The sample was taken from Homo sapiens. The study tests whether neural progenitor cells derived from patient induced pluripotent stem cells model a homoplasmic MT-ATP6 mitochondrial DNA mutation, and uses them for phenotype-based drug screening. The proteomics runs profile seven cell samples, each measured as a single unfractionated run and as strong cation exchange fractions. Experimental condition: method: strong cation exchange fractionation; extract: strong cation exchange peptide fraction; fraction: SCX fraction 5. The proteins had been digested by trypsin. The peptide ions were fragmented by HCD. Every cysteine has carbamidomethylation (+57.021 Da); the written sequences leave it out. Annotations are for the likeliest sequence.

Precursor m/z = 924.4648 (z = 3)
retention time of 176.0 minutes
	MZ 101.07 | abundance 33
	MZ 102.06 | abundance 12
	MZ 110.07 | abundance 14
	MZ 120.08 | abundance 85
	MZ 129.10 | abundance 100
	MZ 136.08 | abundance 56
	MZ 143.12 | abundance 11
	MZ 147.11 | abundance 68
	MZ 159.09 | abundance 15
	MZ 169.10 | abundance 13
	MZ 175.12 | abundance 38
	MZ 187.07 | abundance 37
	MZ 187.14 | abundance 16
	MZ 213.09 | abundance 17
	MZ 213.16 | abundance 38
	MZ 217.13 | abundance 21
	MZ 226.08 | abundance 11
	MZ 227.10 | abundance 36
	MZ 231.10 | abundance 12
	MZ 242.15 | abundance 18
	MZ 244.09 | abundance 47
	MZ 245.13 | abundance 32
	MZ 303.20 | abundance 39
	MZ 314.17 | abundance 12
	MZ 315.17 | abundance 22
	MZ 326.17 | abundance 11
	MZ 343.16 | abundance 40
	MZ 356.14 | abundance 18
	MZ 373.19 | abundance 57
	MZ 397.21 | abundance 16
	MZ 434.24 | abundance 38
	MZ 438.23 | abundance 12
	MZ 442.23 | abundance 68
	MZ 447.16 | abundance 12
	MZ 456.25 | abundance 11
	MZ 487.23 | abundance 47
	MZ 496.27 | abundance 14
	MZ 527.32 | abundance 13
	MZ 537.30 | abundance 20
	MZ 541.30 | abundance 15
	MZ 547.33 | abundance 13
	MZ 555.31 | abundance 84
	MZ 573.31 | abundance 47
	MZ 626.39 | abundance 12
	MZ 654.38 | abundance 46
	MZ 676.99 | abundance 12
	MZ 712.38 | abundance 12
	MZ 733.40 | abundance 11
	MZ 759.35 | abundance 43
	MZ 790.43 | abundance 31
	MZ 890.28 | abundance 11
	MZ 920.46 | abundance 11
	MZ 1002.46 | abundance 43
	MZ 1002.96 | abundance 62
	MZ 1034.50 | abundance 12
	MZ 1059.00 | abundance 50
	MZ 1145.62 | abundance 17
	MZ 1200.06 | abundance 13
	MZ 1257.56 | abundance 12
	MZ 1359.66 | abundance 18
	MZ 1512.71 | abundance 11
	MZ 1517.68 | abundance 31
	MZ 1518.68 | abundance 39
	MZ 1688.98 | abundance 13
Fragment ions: y1 (147.11), y3 (303.20), y4 (434.24), y5 (547.33), y6 (733.40), y7 (790.43), y9 (1034.50), y13 (1517.68), y13++ (759.35), y17++ (1002.46), y18++ (1059.00), b3 (244.09), b4 (343.16), b5 (442.23), b6 (555.31), b7 (654.38), y1-H2O (129.10), b3-H2O (226.08), b6-H2O (537.30), a2 (101.07), a4 (315.17), a6 (527.32), a7 (626.39), internal EG (187.07), internal VL (213.16), internal PF-CO (217.13), internal PE (227.10), internal PF (245.13), internal DVV (314.17), internal PEE (356.14), internal PFQ (373.19), internal PFQN (487.23), imm E (102.06), imm F (120.08), imm W (159.09), y17++ M+1 (1002.96), y13 M+1 (1518.68)
Peptide call: AGDVVLVIPFQNPEEQDEGWLMGVK via the M+1 peak [0.90]
Modifications: none | Formula: C125H192N30O39S | Monoisotopic mass: 2769.3684 Da | Cleavages seen: 14 of 24 | From protein: Myc box-dependent-interacting protein 1 (BIN1, O00499) | Protein positions: 543-567 | Measured neutral mass: 2770.373 Da (M+1 peak) | Residues whose order the peaks leave open: A1-D3, P9-N12, P13-Q16, D17-E18, G23-V24